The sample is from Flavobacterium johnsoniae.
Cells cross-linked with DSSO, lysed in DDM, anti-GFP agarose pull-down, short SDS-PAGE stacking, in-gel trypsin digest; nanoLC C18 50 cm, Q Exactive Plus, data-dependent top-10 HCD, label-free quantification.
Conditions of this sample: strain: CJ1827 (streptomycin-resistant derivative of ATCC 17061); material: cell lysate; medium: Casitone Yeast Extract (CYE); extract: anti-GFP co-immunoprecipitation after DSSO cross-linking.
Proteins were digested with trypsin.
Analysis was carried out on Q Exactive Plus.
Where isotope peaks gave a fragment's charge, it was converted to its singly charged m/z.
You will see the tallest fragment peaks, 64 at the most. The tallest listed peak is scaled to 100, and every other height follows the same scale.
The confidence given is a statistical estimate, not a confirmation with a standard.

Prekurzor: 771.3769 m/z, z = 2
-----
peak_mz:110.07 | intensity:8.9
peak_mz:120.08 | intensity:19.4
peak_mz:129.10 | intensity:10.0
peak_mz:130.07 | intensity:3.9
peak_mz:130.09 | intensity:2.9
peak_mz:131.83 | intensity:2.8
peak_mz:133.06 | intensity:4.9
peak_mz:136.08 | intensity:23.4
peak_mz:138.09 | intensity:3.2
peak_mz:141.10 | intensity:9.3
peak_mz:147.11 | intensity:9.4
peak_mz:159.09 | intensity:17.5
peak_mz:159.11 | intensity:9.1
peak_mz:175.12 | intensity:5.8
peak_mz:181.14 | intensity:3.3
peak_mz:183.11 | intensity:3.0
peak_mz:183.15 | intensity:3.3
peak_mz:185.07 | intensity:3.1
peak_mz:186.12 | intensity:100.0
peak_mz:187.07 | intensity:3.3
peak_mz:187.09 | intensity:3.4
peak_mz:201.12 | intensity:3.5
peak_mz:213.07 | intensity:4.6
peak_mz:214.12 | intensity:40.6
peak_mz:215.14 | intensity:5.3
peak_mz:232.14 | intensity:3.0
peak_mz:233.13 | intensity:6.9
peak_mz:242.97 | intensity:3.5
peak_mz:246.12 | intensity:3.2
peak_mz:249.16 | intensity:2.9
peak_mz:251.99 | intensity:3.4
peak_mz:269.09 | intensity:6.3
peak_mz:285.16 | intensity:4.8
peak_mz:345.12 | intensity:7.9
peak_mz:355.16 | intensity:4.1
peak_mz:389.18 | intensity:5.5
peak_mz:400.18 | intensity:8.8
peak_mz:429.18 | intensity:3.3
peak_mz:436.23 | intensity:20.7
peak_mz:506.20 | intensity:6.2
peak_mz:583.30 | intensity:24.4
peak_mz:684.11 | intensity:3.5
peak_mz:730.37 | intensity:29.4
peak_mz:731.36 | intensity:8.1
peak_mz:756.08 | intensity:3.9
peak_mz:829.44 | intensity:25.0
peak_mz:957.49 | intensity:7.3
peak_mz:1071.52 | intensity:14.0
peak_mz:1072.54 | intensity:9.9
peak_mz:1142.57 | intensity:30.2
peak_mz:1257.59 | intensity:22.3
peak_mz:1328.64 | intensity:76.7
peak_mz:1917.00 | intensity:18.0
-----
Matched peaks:
175.12: y1 +R
232.14: y2 +G
436.23: y4 +GF
583.30: y5 +F
730.37: y6 +F
829.44: y7 +V
957.49: y8 +Q
1071.52: y9 +N
1142.57: y10 +A
1257.59: y11 +D
1328.64: y12 +A
214.12: b2 +[Carbamidomethyl]-GV
285.16: b3 +A
400.18: b4 +D
186.12: a2
187.07: AD internal
429.18: DANQ internal
120.08: Imm-F
Top candidate: [Carbamidomethyl]-GVADANQVFFGFGR
Certainty: 0.65
Other candidates: nothing close
Measured neutral mass: 1540.739 Da